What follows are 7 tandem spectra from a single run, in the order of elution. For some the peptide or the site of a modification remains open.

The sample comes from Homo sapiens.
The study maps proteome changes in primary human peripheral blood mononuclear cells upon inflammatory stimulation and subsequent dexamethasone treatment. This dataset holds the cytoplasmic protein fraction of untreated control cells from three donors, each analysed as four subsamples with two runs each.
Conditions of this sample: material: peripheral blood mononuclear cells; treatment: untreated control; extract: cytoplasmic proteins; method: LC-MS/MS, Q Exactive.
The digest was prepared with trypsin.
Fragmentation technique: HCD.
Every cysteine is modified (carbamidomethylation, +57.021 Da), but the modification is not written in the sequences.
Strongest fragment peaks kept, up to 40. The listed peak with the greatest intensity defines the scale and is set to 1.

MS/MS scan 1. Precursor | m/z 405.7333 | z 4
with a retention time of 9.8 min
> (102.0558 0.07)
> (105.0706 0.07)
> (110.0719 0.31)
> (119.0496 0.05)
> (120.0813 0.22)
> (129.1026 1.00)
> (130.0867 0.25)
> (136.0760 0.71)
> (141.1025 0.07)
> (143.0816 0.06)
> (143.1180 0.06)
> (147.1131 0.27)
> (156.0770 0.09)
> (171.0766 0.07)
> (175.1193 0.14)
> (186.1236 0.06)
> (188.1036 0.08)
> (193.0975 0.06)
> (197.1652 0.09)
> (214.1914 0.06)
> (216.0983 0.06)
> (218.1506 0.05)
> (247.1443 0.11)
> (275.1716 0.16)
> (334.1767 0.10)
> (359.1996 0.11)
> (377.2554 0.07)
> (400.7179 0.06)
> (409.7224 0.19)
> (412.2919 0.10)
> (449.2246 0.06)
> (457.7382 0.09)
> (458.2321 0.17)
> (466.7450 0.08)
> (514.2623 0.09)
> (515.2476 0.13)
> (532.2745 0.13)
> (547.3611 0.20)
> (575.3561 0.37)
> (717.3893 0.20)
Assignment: KILGYINTGKQEGAK
Conf.: secure
Alternative assignments: none close
Error: -0.1 ppm
Neutral mass: 1618.904 Da
Order taken from the database: K1-G4, G9-K10, Q11-E12
Fragment ions:
129.1026 → y1-H2O
136.0760 → imm(Y)
575.3561 → b5
147.1131 → y1
130.0867 → y1-NH3
717.3893 → y7
547.3611 → a5
409.7224 → y8++
458.2321 → y9-NH3++
275.1716 → y3
532.2745 → y5
515.2476 → y5-NH3
359.1996 → y7++
334.1767 → LGY internal
412.2919 → b4
457.7382 → y9-H2O++
514.2623 → y5-H2O
188.1036 → NT-CO internal
466.7450 → y9++
102.0558 → imm(E)
186.1236 → GK internal
214.1914 → a2
216.0983 → NT internal
400.7179 → y8-H2O++
218.1506 → y2

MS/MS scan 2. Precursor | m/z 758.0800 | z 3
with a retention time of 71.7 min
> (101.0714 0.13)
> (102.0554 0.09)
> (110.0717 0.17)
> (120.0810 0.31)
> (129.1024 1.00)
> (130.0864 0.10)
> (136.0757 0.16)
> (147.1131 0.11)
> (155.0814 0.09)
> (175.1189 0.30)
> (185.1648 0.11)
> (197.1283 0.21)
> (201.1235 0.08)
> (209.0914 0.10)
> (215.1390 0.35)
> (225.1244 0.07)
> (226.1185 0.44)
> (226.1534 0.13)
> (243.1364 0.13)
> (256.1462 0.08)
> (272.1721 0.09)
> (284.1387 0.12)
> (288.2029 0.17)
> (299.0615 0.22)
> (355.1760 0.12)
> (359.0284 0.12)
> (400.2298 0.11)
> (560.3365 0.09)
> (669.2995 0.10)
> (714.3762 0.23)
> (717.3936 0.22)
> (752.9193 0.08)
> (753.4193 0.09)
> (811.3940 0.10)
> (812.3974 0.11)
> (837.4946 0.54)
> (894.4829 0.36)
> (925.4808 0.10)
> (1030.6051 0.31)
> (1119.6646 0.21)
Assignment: ELNKPWAAQDGPKPGLGLQPR
Conf.: probable
Alternative assignments: none close
Error: +2.5 ppm
Neutral mass: 2271.218 Da
Order taken from the database: E1-L2, N3-K4, P5-W6, A8-D10, G11-K13, P14-L18
Fragment ions:
837.4946 → y8
894.4829 → y17++
215.1390 → a2
175.1189 → y1
717.3936 → y14++
1119.6646 → y11
101.0714 → imm(Q)
243.1364 → b2
355.1760 → PWA internal
400.2298 → y3
669.2995 → PWAAQD internal
560.3365 → y11++
753.4193 → y15++ 13C
102.0554 → a1
272.1721 → y2
752.9193 → y15++
225.1244 → b2-H2O

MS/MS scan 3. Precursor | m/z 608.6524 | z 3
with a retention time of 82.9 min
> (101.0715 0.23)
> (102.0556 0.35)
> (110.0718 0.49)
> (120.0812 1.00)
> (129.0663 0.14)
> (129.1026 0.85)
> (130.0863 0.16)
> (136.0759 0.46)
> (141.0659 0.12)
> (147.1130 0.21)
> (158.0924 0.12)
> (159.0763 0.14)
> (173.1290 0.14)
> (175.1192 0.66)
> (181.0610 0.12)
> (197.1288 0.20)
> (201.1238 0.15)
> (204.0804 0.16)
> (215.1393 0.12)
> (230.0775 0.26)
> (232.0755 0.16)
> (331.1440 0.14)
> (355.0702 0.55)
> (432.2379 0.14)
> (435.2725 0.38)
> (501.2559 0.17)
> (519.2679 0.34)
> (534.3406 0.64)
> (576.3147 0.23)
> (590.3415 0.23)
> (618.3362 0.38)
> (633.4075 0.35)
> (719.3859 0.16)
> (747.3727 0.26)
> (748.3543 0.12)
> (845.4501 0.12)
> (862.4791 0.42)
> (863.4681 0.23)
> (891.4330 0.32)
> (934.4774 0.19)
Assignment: RFQSVESGANN(deam)VVFIR
Conf.: favoured
Alternative assignments: RFQSVESGAN(deam)NVVFIR (outside chance)
Localization is not certain.
Neutral mass: 1822.935 Da
Fragment ions (best match):
120.0812 → imm(F)
175.1192 → y1
534.3406 → y4
862.4791 → y7
618.3362 → b5
435.2725 → y3
102.0556 → imm(E)
633.4075 → y5
519.2679 → b4
891.4330 → b8
230.0775 → NN(deam) internal
747.3727 → b6
590.3415 → a5
101.0715 → imm(Q)
501.2559 → b4-H2O
719.3859 → a6
432.2379 → b3
129.0663 → GA internal
158.0924 → y1-NH3
845.4501 → y7-NH3

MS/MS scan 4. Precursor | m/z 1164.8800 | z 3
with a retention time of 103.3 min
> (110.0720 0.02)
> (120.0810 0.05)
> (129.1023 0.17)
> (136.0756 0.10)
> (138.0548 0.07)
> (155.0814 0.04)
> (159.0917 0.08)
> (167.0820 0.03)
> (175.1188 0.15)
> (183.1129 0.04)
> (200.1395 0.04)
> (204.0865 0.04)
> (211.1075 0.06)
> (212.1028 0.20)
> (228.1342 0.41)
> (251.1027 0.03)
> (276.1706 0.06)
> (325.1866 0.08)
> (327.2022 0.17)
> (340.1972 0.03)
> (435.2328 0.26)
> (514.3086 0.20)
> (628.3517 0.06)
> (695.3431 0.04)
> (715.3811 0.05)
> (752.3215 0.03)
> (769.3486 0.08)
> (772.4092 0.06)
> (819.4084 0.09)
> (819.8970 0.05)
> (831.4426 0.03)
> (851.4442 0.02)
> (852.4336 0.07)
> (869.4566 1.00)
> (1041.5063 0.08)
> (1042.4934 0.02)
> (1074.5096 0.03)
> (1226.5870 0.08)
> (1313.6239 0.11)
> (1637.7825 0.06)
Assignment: LNVFKNDQDTWDYTNPNLSGQGDPGSNPNKR selected as M+1
Conf.: probable
Alternative assignments: none close
Neutral mass: 3491.618 Da (M+1 peak)
Order taken from the database: L1-N2, F4-D7, Q8-N15, P16-L18, G20-Q21, G22-D23, P28-K30
Fragment ions:
869.4566 → y8
228.1342 → b2
435.2328 → y8++
514.3086 → y4
212.1028 → NP internal
327.2022 → b3
175.1188 → y1
1313.6239 → y13
136.0756 → imm(Y)
819.4084 → y16++
159.0917 → imm(W)
325.1866 → PNL internal
1041.5063 → y10
1226.5870 → y12
852.4336 → y8-NH3
276.1706 → FK internal
772.4092 → y7
211.1075 → b2-NH3
628.3517 → y5
1637.7825 → y16
715.3811 → y6
120.0810 → imm(F)
155.0814 → PG internal
200.1395 → a2
340.1972 → PNK internal
831.4426 → b7
851.4442 → y8-H2O

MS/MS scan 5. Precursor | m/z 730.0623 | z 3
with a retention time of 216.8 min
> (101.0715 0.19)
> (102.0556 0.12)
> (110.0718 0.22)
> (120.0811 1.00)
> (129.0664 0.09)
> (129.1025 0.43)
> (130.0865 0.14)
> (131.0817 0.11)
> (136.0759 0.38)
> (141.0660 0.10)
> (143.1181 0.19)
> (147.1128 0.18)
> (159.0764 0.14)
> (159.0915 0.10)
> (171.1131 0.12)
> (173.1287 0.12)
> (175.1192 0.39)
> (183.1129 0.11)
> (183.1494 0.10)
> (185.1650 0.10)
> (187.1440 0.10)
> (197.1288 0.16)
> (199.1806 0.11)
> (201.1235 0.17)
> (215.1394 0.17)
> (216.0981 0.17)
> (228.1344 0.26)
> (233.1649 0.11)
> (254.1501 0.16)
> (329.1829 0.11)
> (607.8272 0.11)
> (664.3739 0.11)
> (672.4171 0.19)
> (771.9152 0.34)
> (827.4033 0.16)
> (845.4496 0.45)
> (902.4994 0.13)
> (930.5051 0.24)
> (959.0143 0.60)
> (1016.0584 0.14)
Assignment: GTLGGLFSQILQGEDIVRER
Conf.: probable
Alternative assignments: none close
Error: +0.1 ppm
Neutral mass: 2187.165 Da
Order taken from the database: G1-T2, G5-L6, S8-Q9, L11-D15, I16-E19
Fragment ions:
120.0811 → imm(F)
959.0143 → y17++
845.4496 → y14++
175.1192 → y1
771.9152 → y13++
228.1344 → LGG internal
930.5051 → y16++
143.1181 → LG-CO internal
672.4171 → y5
101.0715 → imm(Q)
215.1394 → TL internal
216.0981 → SQ internal
254.1501 → b3-H2O
197.1288 → TL-H2O internal
159.0764 → b2
171.1131 → LG internal
102.0556 → imm(E)
131.0817 → a2
607.8272 → y10++
664.3739 → y11++
329.1829 → b4
141.0660 → b2-H2O
187.1440 → TL-CO internal

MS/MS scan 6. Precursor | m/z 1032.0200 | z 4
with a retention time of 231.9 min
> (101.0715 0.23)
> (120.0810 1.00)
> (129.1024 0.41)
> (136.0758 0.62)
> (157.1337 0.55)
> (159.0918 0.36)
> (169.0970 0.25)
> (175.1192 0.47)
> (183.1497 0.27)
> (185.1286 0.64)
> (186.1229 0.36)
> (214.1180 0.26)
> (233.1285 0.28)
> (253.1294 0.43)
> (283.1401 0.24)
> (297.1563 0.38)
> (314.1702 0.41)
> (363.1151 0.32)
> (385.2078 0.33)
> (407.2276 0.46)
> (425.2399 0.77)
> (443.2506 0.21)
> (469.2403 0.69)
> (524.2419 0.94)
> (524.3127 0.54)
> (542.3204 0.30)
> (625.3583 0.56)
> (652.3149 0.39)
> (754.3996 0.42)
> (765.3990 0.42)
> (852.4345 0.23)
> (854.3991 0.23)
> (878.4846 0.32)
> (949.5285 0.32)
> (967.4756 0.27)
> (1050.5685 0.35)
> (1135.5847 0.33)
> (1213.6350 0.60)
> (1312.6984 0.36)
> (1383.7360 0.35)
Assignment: ALEAFDLDPAQWGVNVQPYSGSPANLAVYTALLQPHDR selected as M+1
Conf.: probable
Alternative assignments: none close
Neutral mass: 4124.051 Da (M+1 peak)
Order taken from the database: A1-L2, F5-Q17, P18-L26, Q34-D37
Fragment ions:
120.0810 → imm(F)
185.1286 → b2
136.0758 → imm(Y)
1213.6350 → y10
157.1337 → a2
175.1192 → y1
765.3990 → y6
314.1702 → b3
652.3149 → y5
297.1563 → PAQ internal
186.1229 → VN-CO internal
1312.6984 → y11
159.0918 → imm(W)
1383.7360 → y12
1050.5685 → y9
1135.5847 → y21++
385.2078 → b4
949.5285 → y8
878.4846 → y7
214.1180 → VN internal
169.0970 → PA internal
283.1401 → PAN internal
101.0715 → imm(Q)

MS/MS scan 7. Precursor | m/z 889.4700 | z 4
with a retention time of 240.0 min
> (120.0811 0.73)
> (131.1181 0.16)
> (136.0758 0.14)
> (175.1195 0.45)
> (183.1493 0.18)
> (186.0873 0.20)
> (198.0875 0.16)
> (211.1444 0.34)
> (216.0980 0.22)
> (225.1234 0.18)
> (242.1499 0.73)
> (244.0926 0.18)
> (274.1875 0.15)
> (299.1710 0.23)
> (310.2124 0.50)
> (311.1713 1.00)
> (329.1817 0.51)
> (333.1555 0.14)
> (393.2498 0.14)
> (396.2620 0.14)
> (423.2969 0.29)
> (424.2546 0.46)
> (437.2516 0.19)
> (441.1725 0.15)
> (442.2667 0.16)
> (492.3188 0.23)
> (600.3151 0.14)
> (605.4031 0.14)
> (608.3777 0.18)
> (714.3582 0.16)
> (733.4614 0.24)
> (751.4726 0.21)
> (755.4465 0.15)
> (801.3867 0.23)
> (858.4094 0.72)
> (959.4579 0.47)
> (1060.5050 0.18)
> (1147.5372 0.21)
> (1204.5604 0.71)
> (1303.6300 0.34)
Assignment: IQSIPLVIGQFLEAVDQNTAIVGSTTGSNYYVR selected as M+1
Conf.: probable
Alternative assignments: none close
Neutral mass: 3553.851 Da (M+1 peak)
Order taken from the database: I1-Q2, P5-V7, I8-I21
Fragment ions:
311.1713 → b3-H2O
242.1499 → b2
120.0811 → imm(F)
858.4094 → y7
1204.5604 → y11
329.1817 → b3
310.2124 → PLV internal
959.4579 → y8
424.2546 → b4-H2O
175.1195 → y1
211.1444 → IP internal
1303.6300 → y12
423.2969 → IPLV internal
733.4614 → b7-H2O
801.3867 → y6
299.1710 → IGQ internal
216.0980 → QS internal
751.4726 → b7
1147.5372 → y10
186.0873 → GQ internal
437.2516 → y3
244.0926 → DQ internal
225.1234 → b2-NH3
183.1493 → IP-CO internal
1060.5050 → y9
608.3777 → PLVIGQ internal
714.3582 → y5
442.2667 → b4
198.0875 → QS-H2O internal
274.1875 → y2
136.0758 → imm(Y)
333.1555 → GQF internal
600.3151 → y4